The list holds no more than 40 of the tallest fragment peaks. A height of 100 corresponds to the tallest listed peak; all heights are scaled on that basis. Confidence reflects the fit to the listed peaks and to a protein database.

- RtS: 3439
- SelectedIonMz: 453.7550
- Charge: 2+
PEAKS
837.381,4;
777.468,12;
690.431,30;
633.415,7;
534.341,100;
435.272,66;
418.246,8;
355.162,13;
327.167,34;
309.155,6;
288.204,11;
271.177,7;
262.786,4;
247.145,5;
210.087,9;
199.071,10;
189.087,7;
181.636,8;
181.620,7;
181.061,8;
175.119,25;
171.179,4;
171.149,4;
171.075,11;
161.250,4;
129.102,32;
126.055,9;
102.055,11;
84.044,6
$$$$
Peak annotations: y1 = 175.119 | y2 = 288.204 | y3 = 435.272 | y4 = 534.341 | y5 = 633.415 | y6 = 690.431 | y7 = 777.468 | y2-NH3 = 271.177 | y3-NH3 = 418.246 | b2-H2O = 199.071 | b4-H2O = 355.162 | a1 = 102.055 | a2 = 189.087 | internal-VF = 247.145 | Imm-E-H2O = 84.044
First choice: ESGVVFLR
Certainty: confident, 99%
PTMs: none; Chemical formula: C41H67N11O12; Precursor error: -1.8 ppm; Intensity explained: 69%; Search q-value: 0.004; Order not fixed by the main ion series: none

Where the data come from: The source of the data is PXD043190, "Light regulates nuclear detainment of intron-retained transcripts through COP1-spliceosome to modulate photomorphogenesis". Sample source (organism): Arabidopsis thaliana. Sample details: genotype: DCS1 overexpression (YFP tag); treatment: immunoprecipitation bait DCS1 (YFP tag). The protein sample was treated with trypsin for digestion. Spectra from Orbitrap Fusion, fragmentation method HCD.